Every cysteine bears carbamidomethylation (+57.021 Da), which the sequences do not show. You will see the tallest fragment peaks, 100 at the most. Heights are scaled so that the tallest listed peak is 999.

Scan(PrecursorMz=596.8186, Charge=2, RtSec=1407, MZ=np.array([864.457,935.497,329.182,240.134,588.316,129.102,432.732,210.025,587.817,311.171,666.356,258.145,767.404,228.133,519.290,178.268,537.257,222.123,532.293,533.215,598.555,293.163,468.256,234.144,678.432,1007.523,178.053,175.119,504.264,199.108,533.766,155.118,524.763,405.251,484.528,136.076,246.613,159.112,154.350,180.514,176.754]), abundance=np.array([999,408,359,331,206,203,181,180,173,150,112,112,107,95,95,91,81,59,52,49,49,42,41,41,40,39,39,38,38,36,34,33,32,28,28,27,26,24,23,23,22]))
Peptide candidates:
#1 EKAPTFSASVR [firm]
Modified residues: none | Molecular formula: C52H85N15O17 | Explained intensity: 72% | Order not shown by the fragments: S7-V10
Fragment assignments: 175.119 = y1 +R, 519.290 = y5, 666.356 = y6 +F, 767.404 = y7 +T, 864.457 = y8 +P, 432.732 = y8 2+, 935.497 = y9 +A, 468.256 = y9 2+, 532.293 = y10 2+ +K, 258.145 = b2 +EK, 329.182 = b3 +A, 240.134 = b2-H2O, 311.171 = b3-H2O, 587.817 = precursor-H2O 2+, 199.108 = internal-PT, 588.316 = precursor-H2O 2+ M+1

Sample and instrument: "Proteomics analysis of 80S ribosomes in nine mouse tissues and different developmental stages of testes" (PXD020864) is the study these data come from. Species of origin: Mus musculus. Conditions of this sample: material: testis; time: 4 weeks postnatal; extract: 80S ribosome (monosome) proteins. Protease: trypsin. Instrument used: Orbitrap Fusion Lumos. Fragmentation used: HCD.